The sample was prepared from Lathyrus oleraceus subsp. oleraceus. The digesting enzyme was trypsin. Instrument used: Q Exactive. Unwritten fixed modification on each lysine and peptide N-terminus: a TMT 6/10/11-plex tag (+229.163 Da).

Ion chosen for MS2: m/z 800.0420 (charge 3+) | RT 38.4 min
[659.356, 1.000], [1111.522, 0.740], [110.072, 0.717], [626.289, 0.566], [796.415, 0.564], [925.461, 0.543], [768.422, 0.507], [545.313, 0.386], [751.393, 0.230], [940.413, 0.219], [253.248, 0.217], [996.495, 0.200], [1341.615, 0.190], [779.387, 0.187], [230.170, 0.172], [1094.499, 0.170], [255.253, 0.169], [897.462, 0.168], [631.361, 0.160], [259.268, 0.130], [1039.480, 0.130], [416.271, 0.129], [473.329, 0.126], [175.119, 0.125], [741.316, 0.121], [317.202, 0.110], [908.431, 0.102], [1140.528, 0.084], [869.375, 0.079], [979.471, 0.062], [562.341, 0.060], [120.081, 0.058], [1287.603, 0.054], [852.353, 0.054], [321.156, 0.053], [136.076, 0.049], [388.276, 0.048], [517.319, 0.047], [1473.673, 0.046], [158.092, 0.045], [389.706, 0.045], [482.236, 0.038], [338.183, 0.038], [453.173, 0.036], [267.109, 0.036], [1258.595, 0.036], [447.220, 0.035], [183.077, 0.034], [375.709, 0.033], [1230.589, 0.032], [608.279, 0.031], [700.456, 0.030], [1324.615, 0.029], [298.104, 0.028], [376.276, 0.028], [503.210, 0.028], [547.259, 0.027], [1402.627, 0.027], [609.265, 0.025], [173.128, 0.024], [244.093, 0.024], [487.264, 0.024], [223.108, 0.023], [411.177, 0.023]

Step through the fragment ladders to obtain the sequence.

Given a precursor m/z of 800.0420 and a charge of 3+, the neutral mass equals 2397.104 Da.

y series read C-terminus first; origin at water plus a proton (19.018):
y1 175.119: +156.101 = R
y2 338.183: +163.064 = Y
y4 482.236: +144.053 = a gap, perhaps G + S
y6 626.289: +144.053 = a gap, perhaps G + S
y7 741.316: +115.027 = D
y8 869.375: +128.059 = Q
y9 940.413: +71.038 = A
y10 1039.480: +99.067 = V
y11 1140.528: +101.048 = T
y12 1287.603: +147.075 = F
y13 1402.627: +115.024 = D
y14 1473.673: +71.046 = A
Step from the final y ion to the whole peptide (MH+): 924.44 = a stretch that the mass alone does not identify

b fragments, read from the N-terminus, starting with one proton (1.007):
b1 317.202: +316.195 = S with the terminal +229.16
b2 416.271: +99.069 = V
b3 545.313: +129.042 = E
b4 659.356: +114.043 = N
b5 796.415: +137.059 = H
b6 925.461: +129.046 = E
b7 996.495: +71.034 = A
b8 1111.522: +115.027 = D
b9 1258.595: +147.073 = F

These steps get as far as SVENHEADFTVAQD(144.053 Da)(144.053 Da)YR, leaving the gaps open.

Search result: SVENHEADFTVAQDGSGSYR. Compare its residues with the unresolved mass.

- GS: calculated 144.053, observed 144.053
- GS: calculated 144.053, observed 144.053
Calculated mass 2397.104 Da; observed 2397.104 Da.

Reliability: 0.99
Annotated peaks:
  110.072 H immonium
  120.081 F immonium
  136.076 Y immonium
  158.092 y1-NH3
  175.119 y1
  230.170 tag ion
  244.093 int EN
  267.109 int HE
  317.202 b1
  321.156 y2-NH3
  338.183 y2
  388.276 a2
  389.706 b5-H2O++
  416.271 b2
  453.173 int HEAD
  482.236 y4
  517.319 a3
  545.313 b3
  547.259 b8-H2O++
  608.279 y6-H2O
  609.265 y6-NH3
  626.289 y6
  631.361 a4
  659.356 b4
  741.316 y7
  768.422 a5
  779.387 b5-NH3
  796.415 b5
  852.353 y8-NH3
  869.375 y8
  897.462 a6
  908.431 b6-NH3
  925.461 b6
  940.413 y9
  979.471 b7-NH3
  996.495 b7
  1039.480 y10
  1094.499 b8-NH3
  1111.522 b8
  1140.528 y11
  1230.589 a9
  1258.595 b9
  1287.603 y12
  1402.627 y13
  1473.673 y14